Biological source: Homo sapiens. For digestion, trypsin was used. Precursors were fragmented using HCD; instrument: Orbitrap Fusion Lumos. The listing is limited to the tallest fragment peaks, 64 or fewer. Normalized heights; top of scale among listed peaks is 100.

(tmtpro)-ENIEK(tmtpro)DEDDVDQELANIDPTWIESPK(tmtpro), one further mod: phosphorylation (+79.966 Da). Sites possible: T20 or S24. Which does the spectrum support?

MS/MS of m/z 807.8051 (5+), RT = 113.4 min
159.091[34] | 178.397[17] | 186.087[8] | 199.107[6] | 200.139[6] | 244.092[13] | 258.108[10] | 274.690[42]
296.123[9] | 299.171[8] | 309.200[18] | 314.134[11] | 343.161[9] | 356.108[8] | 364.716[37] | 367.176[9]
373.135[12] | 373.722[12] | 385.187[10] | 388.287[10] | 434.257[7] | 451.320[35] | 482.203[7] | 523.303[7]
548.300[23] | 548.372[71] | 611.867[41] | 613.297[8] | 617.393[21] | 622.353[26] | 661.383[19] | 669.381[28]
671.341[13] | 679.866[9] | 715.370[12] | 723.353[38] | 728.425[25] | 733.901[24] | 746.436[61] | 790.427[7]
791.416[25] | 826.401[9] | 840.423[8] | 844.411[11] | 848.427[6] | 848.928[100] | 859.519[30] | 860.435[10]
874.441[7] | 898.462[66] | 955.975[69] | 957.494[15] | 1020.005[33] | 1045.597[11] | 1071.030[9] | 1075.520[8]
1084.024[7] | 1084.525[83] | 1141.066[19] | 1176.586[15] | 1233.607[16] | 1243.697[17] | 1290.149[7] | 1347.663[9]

S24 accounts for y3 at 715.370, y4 at 844.411 and y5 at 957.494, which T20 cannot do. The modification lies on S24, hence (tmtpro)-ENIEK(tmtpro)DEDDVDQELANIDPTWIES(ph)PK(tmtpro).

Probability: 99%
Fragment matches: 159.091 = imm W, 186.087 = AN internal, 199.107 = PT internal, 244.092 = DQ internal, 258.108 = QE internal, 274.690 = y2²⁺, 296.123 = DPT-H2O internal, 299.171 = LAN internal, 309.200 = y3-H3PO4²⁺, 314.134 = DPT internal, 343.161 = VDQ internal, 367.176 = PTW-H2O internal, 373.135 = DQE internal, 373.722 = y4-H3PO4²⁺, 385.187 = PTW internal, 434.257 = b1, 451.320 = y1, 523.303 = y6-H3PO4²⁺, 548.300 = b2, 548.372 = y2, 611.867 = b5²⁺, 617.393 = y3-H3PO4, 622.353 = y8-H3PO4²⁺, 661.383 = b3, 669.381 = b6²⁺, 671.341 = y8²⁺, 679.866 = y9-H3PO4²⁺, 715.370 = y3, 733.901 = b7²⁺, 746.436 = y4-H3PO4, 790.427 = b4, 791.416 = b8²⁺, 826.401 = y4-H2O, 840.423 = b9-NH3²⁺, 844.411 = y4, 848.928 = b9²⁺, 859.519 = y5-H3PO4, 898.462 = b10²⁺, 955.975 = b11²⁺, 957.494 = y5, 1020.005 = b12²⁺, 1045.597 = y6-H3PO4, 1075.520 = b13-H2O²⁺, 1084.525 = b13²⁺, 1141.066 = b14²⁺, 1176.586 = b15²⁺, 1233.607 = b16²⁺, 1243.697 = y8-H3PO4, 1290.149 = b17²⁺, 1347.663 = b18²⁺